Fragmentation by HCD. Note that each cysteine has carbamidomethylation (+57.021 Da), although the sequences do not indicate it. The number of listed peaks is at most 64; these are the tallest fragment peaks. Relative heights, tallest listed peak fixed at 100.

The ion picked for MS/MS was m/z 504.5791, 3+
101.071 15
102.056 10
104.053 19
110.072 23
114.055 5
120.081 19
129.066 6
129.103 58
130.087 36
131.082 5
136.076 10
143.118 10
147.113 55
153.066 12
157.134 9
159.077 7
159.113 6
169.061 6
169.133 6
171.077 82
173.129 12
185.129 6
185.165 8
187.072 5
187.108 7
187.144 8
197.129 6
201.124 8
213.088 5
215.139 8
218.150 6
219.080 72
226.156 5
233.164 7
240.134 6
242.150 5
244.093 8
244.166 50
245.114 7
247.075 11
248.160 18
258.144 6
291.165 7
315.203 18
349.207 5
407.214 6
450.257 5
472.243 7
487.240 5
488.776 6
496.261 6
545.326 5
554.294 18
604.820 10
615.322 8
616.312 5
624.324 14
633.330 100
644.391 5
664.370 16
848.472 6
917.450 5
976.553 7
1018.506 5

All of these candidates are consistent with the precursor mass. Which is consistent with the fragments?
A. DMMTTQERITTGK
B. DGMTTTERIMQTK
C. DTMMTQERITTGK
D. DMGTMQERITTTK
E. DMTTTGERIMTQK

D, namely DMGTMQERITTTK. The b and y ions that match come to 3 for A, 4 for B, 1 for C, 11 for D and 3 for E.

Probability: 0.99
Fragment ions: y1 147.113, y2 248.160, y3 349.207, y4 450.257, y7 848.472, y8 976.553, y8^2 488.776, y9^2 554.294, y10^2 604.820, y11^2 633.330, b2 247.075, y1-H2O 129.103, y1-NH3 130.087, y5-H2O 545.326, y11-H2O^2 624.324, a2 219.080, int(GT-CO) 131.082, int(GT) 159.077, int(IT-CO) 187.144, int(IT-H2O) 197.129, int(IT) 215.139, Imm-Q 101.071, Imm-E 102.056, Imm-M 104.053